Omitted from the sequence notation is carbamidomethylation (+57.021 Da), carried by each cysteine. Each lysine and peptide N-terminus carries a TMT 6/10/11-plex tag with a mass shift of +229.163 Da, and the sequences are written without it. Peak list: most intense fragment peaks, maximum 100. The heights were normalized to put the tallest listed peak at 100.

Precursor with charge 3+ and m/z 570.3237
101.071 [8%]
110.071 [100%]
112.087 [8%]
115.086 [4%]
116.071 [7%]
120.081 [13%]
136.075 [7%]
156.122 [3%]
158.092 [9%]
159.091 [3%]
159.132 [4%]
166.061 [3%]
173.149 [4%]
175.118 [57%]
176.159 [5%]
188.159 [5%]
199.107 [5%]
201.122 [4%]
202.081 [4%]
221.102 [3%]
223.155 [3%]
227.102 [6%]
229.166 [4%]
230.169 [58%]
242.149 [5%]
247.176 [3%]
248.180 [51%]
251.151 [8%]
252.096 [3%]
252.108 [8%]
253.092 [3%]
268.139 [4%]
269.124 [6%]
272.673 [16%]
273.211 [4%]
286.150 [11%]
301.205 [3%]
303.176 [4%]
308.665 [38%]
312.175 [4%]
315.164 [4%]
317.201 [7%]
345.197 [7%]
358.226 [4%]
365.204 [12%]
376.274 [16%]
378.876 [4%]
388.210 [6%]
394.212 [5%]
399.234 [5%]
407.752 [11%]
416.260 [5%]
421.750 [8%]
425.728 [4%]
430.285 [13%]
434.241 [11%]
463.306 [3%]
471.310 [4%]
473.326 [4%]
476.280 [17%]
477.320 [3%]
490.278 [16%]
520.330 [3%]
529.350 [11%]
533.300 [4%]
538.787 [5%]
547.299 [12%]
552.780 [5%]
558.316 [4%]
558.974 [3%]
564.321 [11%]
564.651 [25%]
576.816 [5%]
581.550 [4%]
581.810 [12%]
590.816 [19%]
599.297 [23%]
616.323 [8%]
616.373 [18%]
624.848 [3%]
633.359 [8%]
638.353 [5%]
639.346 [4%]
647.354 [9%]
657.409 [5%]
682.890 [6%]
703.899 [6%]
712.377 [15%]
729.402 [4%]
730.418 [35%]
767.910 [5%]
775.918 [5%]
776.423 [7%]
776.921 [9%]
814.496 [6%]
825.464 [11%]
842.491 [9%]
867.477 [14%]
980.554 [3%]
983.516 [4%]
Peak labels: 175.118 -> y1 +R; 303.176 -> y2 +Q; 416.260 -> y3 +L; 529.350 -> y4 +L; 616.373 -> y5 +S; 730.418 -> y6 +N; 867.477 -> y7 +H; 434.241 -> y7^2+; 980.554 -> y8 +L; 682.890 -> y11^2+ +RDL; 345.197 -> b1 +D; 251.151 -> b2^2+ +R; 616.323 -> b3 +D; 308.665 -> b3^2+; 729.402 -> b4 +L; 365.204 -> b4^2+; 842.491 -> b5 +L; 421.750 -> b5^2+; 490.278 -> b6^2+ +H; 547.299 -> b7^2+ +N; 590.816 -> b8^2+ +S; 647.354 -> b9^2+ +L; 703.899 -> b10^2+ +L; 158.092 -> y1-NH3; 286.150 -> y2-NH3; 399.234 -> y3-NH3; 425.728 -> y7-NH3^2+; 242.149 -> b2-H2O^2+; 599.297 -> b3-NH3; 712.377 -> b4-NH3; 825.464 -> b5-NH3; 538.787 -> b7-NH3^2+; 581.810 -> b8-H2O^2+; 638.353 -> b9-H2O^2+; 317.201 -> a1; 814.496 -> a5; 564.321 -> prec-H2O^3+; 564.651 -> prec-NH3^3+; 201.122 -> internal SL; 202.081 -> internal NS; 252.108 -> internal HN; 315.164 -> internal NSL; 101.071 -> Q immonium; 110.071 -> H immonium; 112.087 -> R-NH3 immonium; 230.169 -> intact tag
Call: DRDLLHNSLLQR
Assignment confidence: 99%
Mods: only the fixed ones | Calculated mass: 1707.9583 Da | Precursor error: -5.3 ppm | Share of listed intensity explained: 66% | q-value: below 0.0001 | Source protein: Nesprin-3 (Syne3, Q4FZC9) | Location: 527-538 | Order taken from the database: none

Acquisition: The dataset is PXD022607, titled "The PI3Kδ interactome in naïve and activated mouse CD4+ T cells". The sample was obtained from Mus musculus. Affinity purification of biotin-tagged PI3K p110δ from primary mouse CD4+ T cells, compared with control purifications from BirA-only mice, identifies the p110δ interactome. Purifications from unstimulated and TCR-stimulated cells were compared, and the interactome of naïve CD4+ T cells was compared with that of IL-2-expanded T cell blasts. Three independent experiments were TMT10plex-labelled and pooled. Sample conditions: material: CD4+ T cell blasts; extract: streptavidin affinity purification; mixed: p110δ-AviTag vs control pull-down, unstimulated vs TCR-stimulated. Protein cleavage by trypsin. Fragmentation: HCD; instrument: Q Exactive Plus.